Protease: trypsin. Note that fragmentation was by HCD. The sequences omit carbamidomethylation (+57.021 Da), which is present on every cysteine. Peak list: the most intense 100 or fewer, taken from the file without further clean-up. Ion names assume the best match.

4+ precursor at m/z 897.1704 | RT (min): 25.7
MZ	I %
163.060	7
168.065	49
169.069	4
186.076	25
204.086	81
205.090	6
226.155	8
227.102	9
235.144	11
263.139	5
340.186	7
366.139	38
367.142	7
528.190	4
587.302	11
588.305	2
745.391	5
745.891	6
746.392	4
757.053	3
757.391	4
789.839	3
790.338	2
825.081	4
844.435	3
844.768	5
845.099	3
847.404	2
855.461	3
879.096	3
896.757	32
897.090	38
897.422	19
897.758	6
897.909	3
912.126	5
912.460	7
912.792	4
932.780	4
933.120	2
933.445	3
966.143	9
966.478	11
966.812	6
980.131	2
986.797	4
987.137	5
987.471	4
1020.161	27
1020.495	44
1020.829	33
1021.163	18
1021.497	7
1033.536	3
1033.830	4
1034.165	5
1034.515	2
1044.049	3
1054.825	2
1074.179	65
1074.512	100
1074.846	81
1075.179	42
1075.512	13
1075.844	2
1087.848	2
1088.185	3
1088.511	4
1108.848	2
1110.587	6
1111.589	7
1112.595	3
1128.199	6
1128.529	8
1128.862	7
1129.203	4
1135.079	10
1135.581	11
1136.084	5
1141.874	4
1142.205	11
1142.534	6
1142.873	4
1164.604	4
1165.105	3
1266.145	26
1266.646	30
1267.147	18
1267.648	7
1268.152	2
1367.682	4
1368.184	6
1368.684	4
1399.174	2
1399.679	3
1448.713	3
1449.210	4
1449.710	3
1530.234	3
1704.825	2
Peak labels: y5+ 587.302 | y19++ 1033.536 | b2+ +VY 263.139 | a2+ 235.144 | HexNAc-2H2O oxonium 168.065 | HexNAc-H2O oxonium 186.076 | HexNAc oxonium 204.086 | HexHexNAc oxonium 366.139 | Hex2HexNAc oxonium 528.190 | Y1+++ 844.435 | Y2+++ 912.126 | Y3+++ 966.143 | Y4+++ 1020.161 | Y5+++ 1074.179 | Y0++ 1164.604 | Y1++ 1266.145 | Y2++ 1367.682 | Y3++ 1448.713 | PK internal 226.155 | PE internal 227.102 | PEL internal 340.186 | HexNAc-2H2O oxonium 13C 169.069 | HexNAc oxonium 13C 205.090 | HexHexNAc oxonium 13C 367.142 | y5+ 13C 588.305 | Y1+++ 13C 844.768 | Y1+++ 13C2 845.099 | Y2+++ 13C 912.460 | Y2+++ 13C2 912.792 | Y3+++ 13C 966.478 | Y3+++ 13C2 966.812 | Y4+++ 13C 1020.495 | Y4+++ 13C2 1020.829 | Y4+++ 13C3 1021.163 | Y5+++ 13C 1074.512 | Y5+++ 13C2 1074.846 | Y5+++ 13C3 1075.179 | Y0++ 13C 1165.105 | Y1++ 13C 1266.646 | Y1++ 13C2 1267.147 | Y1++ 13C3 1267.648 | Y2++ 13C 1368.184 | Y2++ 13C2 1368.684 | Y3++ 13C 1449.210 | Y3++ 13C2 1449.710
Proposed peptide: VYPELPKPSISSN(HexNAc3Hex4)NSKPVEDK (90%)
Molecular formula: C151H245N29O70
Theoretical neutral mass: 3584.6503 Da